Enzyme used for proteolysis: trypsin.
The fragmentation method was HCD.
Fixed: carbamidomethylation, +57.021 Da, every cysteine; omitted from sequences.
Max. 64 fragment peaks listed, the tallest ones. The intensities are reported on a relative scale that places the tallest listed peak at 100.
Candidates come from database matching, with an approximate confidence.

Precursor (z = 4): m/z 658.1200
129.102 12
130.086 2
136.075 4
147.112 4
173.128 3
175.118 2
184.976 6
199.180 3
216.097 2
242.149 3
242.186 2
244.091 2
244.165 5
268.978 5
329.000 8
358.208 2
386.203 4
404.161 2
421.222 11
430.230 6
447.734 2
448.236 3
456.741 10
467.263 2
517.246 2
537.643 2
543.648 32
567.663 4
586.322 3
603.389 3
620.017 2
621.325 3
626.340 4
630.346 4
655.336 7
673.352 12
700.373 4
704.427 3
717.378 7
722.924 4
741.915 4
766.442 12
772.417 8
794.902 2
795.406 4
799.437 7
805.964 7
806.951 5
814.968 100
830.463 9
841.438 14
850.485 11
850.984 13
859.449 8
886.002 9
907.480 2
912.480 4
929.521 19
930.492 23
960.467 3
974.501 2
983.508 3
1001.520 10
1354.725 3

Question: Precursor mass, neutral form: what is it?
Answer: Neutral mass: 2628.451 Da; formula: (m/z − 1.00728) × 4.

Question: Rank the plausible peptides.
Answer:
1. KLNTESVSAAPSAARELSLTSQLKK | 99%

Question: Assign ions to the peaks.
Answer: 814.968 (y15^2); 543.648 (y15^3); 930.492 (b9); 929.521 (y18^2); 841.438 (b8-H2O); 850.984 (y16^2 iso1); 766.442 (y14^2); 129.102 (y1-H2O); 673.352 (b6); 421.222 (b8-H2O^2); 850.485 (y16^2); 1001.520 (b10); 456.741 (b9-H2O^2); 886.002 (y17^2); 859.449 (b8); 772.417 (b7); 655.336 (b6-H2O); 805.964 (y15-H2O^2); 430.230 (b8^2); 912.480 (b9-H2O); 722.924 (y13^2); 147.112 (y1); 586.322 (b5); 704.427 (y6); 983.508 (b10-H2O); 242.149 (QL internal); 620.017 (y18^3); 130.086 (y1-NH3); 242.186 (b2); 216.097 (NT internal)